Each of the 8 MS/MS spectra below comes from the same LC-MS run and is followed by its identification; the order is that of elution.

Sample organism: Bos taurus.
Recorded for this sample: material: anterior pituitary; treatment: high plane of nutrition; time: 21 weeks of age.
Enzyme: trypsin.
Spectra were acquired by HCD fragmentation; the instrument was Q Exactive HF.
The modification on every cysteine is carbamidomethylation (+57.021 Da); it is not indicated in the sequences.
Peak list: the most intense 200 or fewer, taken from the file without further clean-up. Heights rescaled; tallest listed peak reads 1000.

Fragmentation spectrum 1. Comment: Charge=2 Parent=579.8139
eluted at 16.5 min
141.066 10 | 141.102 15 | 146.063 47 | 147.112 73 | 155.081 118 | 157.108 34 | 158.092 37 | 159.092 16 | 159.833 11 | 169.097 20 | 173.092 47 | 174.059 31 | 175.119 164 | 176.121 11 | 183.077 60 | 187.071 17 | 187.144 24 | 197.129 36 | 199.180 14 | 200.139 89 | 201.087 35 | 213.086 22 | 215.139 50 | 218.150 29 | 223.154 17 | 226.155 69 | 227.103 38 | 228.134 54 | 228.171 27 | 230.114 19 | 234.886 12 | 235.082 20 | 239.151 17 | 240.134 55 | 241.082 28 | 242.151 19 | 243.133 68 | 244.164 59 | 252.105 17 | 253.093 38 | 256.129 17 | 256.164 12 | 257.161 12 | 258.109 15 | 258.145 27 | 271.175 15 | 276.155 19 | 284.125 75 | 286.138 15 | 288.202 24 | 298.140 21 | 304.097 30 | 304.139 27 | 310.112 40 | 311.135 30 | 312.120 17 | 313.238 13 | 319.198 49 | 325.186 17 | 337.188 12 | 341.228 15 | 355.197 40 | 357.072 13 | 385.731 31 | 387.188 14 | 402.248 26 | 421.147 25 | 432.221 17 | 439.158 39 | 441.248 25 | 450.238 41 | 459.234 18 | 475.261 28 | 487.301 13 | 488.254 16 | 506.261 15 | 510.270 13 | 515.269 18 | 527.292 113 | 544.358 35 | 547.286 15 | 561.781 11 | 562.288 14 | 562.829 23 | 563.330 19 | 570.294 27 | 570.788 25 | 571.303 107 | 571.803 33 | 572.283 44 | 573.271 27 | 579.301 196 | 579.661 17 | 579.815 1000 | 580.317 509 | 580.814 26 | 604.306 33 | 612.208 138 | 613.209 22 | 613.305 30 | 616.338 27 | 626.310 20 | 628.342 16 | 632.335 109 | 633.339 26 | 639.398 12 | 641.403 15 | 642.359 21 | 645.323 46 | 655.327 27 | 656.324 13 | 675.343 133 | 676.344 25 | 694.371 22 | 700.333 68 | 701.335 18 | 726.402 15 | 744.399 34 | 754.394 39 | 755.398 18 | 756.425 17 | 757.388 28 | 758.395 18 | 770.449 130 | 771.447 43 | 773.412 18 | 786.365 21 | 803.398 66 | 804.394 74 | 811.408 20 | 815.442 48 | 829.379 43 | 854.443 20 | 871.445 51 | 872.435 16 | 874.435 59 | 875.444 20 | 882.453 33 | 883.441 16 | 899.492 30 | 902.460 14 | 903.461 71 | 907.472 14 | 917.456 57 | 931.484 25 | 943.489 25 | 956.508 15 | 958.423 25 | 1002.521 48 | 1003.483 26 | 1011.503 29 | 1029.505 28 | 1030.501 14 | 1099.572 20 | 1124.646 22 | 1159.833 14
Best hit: RALADTENLR, firm, 99%
Modified residues: none
Peak labels: 175.12 is y1, 288.20 is y2, 402.25 is y3, 632.34 is y5, 931.48 is y8, 1002.52 is y9, 341.23 is b3, 527.29 is b5, 628.34 is b6, 757.39 is b7, 157.11 is y1-H2O, 158.09 is y1-NH3, 271.18 is y2-NH3, 510.27 is b5-NH3, 313.24 is a3, 571.30 is precursor-NH3(2+), 579.82 is precursor(2+), 176.12 is y1 iso1, 571.80 is precursor-NH3(2+) iso1, 580.32 is precursor(2+) iso1, 580.81 is precursor(2+) iso2, 633.34 is y5 iso1, 758.40 is b7 iso1

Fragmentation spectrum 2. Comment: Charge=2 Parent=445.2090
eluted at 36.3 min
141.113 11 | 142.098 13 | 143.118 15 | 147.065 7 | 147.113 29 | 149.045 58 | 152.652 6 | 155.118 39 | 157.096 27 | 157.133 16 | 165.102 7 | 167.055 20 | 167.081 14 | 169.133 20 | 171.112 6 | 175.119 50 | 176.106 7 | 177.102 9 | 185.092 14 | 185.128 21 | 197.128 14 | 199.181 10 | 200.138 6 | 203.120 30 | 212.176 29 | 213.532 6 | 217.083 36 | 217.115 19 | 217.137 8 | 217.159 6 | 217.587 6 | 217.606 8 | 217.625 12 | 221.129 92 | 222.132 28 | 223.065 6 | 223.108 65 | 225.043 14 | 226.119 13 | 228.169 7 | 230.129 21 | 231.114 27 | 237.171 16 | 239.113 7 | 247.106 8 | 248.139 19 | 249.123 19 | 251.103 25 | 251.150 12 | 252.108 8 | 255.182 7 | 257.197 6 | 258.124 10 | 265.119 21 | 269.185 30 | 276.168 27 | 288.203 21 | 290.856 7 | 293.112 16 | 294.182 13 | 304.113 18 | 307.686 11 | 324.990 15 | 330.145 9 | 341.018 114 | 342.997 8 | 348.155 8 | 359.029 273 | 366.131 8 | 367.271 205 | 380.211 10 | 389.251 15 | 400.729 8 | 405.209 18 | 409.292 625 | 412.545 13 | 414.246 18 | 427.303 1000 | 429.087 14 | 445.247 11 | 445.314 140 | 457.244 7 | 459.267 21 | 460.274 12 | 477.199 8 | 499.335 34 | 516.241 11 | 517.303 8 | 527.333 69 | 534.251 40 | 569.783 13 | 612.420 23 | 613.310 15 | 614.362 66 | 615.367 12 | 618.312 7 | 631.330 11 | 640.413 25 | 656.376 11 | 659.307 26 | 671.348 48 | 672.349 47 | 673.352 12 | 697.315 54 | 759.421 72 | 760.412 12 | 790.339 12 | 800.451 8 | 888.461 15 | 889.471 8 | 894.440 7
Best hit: VMSDYFK, good, 90%
Modified residues: none
Peak labels: 147.11 is y1, 294.18 is y2, 457.24 is y3, 659.31 is y5, 790.34 is y6, 231.11 is b2, 276.17 is y2-H2O, 203.12 is a2

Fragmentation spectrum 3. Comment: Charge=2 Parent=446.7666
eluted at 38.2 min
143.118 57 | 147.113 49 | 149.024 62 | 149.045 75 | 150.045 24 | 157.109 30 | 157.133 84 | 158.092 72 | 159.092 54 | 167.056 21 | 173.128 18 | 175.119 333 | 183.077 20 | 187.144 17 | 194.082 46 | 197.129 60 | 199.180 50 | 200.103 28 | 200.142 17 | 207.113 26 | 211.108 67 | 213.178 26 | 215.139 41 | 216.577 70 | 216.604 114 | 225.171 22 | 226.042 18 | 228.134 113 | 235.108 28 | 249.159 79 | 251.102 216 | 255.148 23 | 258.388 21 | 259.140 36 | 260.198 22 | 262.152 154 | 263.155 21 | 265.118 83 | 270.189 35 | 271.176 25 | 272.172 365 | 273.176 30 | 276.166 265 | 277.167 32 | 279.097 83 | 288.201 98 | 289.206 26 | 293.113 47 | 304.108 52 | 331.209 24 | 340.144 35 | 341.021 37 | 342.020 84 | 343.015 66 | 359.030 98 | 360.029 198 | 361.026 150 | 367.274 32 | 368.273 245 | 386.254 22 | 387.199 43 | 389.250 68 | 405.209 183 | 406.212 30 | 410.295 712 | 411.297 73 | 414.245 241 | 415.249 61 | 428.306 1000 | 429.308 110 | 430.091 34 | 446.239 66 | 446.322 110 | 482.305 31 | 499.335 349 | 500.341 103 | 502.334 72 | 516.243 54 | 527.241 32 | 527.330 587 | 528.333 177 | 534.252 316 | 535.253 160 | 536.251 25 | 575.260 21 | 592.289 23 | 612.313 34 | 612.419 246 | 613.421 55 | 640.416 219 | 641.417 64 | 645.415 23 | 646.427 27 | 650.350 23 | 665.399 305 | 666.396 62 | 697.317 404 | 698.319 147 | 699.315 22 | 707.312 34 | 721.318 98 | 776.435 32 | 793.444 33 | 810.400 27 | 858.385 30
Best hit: VQYITIR, good, 90%
Modified residues: none
Peak labels: 175.12 is y1, 288.20 is y2, 389.25 is y3, 502.33 is y4, 665.40 is y5, 228.13 is b2, 157.11 is y1-H2O, 158.09 is y1-NH3, 271.18 is y2-NH3, 776.44 is y6-NH3, 211.11 is b2-NH3, 200.14 is a2, 289.21 is y2 iso1, 666.40 is y5 iso1
Apparently also in the isolation window: RISGLIYEETR [z=3] - 276.17 is y2, 405.21 is y3, 414.25 is b4, 527.33 is b5, 534.25 is y4, 640.42 is b6, 697.32 is y5, 810.40 is y6

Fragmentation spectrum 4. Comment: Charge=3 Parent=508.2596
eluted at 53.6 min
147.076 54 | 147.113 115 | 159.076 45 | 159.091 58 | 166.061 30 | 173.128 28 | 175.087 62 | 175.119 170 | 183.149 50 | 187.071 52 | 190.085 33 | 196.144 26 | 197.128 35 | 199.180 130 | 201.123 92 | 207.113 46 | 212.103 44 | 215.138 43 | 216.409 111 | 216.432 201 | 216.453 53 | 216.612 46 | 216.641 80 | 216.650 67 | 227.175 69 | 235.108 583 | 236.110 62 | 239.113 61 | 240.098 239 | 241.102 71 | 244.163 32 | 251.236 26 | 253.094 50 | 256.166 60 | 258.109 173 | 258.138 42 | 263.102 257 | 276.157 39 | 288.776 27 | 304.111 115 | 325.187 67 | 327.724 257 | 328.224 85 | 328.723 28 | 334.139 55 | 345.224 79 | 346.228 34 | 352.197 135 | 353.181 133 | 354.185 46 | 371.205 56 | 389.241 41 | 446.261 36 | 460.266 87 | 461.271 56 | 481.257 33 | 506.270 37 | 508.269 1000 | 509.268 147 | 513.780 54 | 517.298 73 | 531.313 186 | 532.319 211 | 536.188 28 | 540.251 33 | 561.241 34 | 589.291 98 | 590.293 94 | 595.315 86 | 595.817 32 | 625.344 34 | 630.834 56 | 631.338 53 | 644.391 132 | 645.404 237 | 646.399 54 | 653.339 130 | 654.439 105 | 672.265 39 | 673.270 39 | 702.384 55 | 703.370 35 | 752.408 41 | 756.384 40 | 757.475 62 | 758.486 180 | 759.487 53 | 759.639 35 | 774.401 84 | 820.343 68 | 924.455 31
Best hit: DFAYGEADPLIRR, good, 90%
Modified residues: none
Peak labels: 175.12 is y1, 654.44 is y5, 327.72 is y5(2+), 513.78 is y9(2+), 595.32 is y10(2+), 630.83 is y11(2+), 263.10 is b2, 334.14 is b3, 235.11 is a2, 236.11 is a2 iso1, 328.22 is y5(2+) iso1, 328.72 is y5(2+) iso2, 595.82 is y10(2+) iso1, 631.34 is y11(2+) iso1
Apparently also in the isolation window: EQILAALEK [z=2] - 147.11 is y1, 258.11 is b2, 276.16 is y2, 389.24 is y3, 531.31 is y5, 644.39 is y6, 757.48 is y7

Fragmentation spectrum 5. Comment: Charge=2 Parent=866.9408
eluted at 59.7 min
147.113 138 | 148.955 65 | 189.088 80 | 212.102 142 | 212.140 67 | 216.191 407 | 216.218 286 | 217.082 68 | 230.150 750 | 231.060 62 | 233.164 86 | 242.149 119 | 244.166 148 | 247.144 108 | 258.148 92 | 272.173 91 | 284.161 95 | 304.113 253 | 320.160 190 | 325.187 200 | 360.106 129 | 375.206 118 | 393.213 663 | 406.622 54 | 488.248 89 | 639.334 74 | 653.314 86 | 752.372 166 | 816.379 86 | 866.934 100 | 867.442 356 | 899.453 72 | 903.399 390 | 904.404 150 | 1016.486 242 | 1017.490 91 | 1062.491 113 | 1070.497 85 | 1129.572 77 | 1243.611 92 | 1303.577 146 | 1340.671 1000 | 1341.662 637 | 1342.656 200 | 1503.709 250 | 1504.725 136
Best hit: TKYPNLISYSYMPR, firm, 99%
Modified residues: none
Peak labels: 272.17 is y2, 653.31 is y5, 816.38 is y6, 903.40 is y7, 1016.49 is y8, 1129.57 is y9, 1243.61 is y10, 1340.67 is y11, 1503.71 is y12, 752.37 is y12(2+), 230.15 is b2, 393.21 is b3, 212.14 is b2-H2O, 375.21 is b3-H2O, 212.10 is int(PN), 325.19 is int(PNL), 488.25 is int(YPNL), 904.40 is y7 iso1, 1017.49 is y8 iso1, 1504.73 is y12 iso1

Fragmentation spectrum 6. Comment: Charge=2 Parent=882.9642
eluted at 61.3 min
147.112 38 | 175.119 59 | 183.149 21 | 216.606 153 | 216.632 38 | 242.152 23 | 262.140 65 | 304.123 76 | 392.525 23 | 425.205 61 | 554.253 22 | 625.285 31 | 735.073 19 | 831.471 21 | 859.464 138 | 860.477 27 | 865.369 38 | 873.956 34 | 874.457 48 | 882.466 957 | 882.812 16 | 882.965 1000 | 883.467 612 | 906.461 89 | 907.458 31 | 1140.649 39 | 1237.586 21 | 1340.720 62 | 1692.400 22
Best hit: FAREEIIPLAAEYDK, good, 90%
Modified residues: none
Peak labels: 147.11 is y1, 262.14 is y2, 425.21 is y3, 554.25 is y4, 625.29 is y5, 906.46 is y8, 859.46 is b7, 1140.65 is b10, 1340.72 is b12, 831.47 is a7, 873.96 is precursor-H2O(2+), 874.46 is precursor-NH3(2+), 882.97 is precursor(2+), 883.47 is precursor(2+) iso1, 907.46 is y8 iso1

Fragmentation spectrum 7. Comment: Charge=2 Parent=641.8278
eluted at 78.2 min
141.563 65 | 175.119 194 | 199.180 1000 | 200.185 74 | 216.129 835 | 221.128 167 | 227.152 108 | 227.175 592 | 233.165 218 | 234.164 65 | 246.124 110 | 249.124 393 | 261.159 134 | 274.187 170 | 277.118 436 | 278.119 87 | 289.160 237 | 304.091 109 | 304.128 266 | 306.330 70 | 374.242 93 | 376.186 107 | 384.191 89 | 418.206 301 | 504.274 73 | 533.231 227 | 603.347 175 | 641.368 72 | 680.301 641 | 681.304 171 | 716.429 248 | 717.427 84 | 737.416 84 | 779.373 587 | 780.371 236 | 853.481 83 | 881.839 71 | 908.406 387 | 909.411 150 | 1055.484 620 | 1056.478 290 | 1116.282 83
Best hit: VKFEM(+15.99)EQSLR, good, 90%
Modified residues: oxidation on M5
Peak labels: 175.12 is y1, 779.37 is y6, 1055.48 is y8, 780.37 is y6 iso1
Apparently also in the isolation window: LLFEVFDENR [z=2] - 227.18 is b2, 289.16 is y2, 374.24 is b3, 418.21 is y3, 533.23 is y4, 680.30 is y5, 908.41 is y7

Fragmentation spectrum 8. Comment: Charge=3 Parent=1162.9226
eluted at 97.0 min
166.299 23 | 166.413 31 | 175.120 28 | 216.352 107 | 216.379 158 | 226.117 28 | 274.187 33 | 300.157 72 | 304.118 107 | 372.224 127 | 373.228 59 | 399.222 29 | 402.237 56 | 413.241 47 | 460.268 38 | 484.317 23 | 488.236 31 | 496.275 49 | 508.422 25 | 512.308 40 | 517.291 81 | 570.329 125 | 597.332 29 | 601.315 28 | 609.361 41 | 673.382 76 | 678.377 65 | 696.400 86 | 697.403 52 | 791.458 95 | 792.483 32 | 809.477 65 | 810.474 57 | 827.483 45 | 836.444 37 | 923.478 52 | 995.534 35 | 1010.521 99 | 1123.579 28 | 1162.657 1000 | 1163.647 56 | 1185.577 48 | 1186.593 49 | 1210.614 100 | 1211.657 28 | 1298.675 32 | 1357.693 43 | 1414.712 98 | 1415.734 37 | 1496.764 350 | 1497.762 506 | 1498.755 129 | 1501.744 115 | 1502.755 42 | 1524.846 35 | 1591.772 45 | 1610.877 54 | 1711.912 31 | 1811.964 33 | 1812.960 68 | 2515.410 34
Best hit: ESGPSLVKPSQTLSLTCTVSGFSLSSYGVGWVR, good, 90%
Modified residues: only the fixed ones
Peak labels: 175.12 is y1, 274.19 is y2, 460.27 is y3, 517.29 is y4, 673.38 is y6, 836.44 is y7, 923.48 is y8, 1010.52 is y9, 1123.58 is y10, 1210.61 is y11, 1357.69 is y12, 1414.71 is y13, 1501.74 is y14, 1524.85 is b15, 1502.76 is y14 iso1
Apparently also in the isolation window: LGEIVTTIPTIGFNVETVEYK [z=2] - 300.16 is b3, 413.24 is b4, 512.31 is b5, 1185.58 is y10, 1496.76 is y13